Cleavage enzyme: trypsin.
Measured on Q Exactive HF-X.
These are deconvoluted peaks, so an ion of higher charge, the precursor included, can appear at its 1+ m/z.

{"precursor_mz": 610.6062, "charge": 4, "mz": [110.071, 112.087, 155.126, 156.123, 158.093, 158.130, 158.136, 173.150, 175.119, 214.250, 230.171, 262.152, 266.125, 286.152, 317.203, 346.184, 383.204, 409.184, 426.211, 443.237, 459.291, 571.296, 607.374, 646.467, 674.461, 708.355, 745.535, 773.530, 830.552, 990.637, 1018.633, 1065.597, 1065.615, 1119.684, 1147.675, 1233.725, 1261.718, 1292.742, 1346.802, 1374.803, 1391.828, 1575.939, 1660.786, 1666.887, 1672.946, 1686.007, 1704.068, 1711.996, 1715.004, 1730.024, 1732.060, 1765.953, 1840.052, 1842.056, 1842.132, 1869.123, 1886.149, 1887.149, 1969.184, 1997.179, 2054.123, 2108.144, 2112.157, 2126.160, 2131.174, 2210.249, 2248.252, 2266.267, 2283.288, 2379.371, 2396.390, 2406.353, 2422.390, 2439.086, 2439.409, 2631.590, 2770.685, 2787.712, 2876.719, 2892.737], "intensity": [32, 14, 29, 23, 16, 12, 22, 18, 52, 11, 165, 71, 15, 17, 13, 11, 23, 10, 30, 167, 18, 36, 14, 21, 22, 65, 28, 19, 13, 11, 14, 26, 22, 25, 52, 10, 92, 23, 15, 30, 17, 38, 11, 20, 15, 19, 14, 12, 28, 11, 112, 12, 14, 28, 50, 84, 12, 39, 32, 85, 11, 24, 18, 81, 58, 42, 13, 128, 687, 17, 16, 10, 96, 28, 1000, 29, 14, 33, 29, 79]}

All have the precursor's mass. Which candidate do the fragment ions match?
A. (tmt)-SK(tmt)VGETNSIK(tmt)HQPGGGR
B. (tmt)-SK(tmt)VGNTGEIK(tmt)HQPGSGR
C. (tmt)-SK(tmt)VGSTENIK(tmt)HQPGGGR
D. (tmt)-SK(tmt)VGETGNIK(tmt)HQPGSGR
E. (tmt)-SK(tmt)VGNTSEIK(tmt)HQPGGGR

It is C, (tmt)-SK(tmt)VGSTENIK(tmt)HQPGGGR.

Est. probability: 0.99
Matched peaks: 110.071 Imm-H, 112.087 Imm-R-NH3, 158.093 y(1)-NH3, 175.119 y(1), 230.171 cleaved tag, 286.152 y(6)^2+, 317.203 b(1), 346.184 y(4), 426.211 y(5)-NH3, 443.237 y(5), 459.291 b(5)^2+, 571.296 y(6), 646.467 a(2), 674.461 b(2), 708.355 y(7), 745.535 a(3), 773.530 b(3), 830.552 b(4), 990.637 a(6), 1018.633 b(6), 1065.615 y(8), 1119.684 a(7), 1147.675 b(7), 1233.725 a(8), 1261.718 b(8), 1292.742 y(10), 1346.802 a(9), 1374.803 b(9), 1666.887 y(14), 1704.068 a(10), 1732.060 b(10), 1765.953 y(15), 1869.123 b(11), 1969.184 a(12), 1997.179 b(12), 2248.252 b(16)-NH3, 2439.409 parent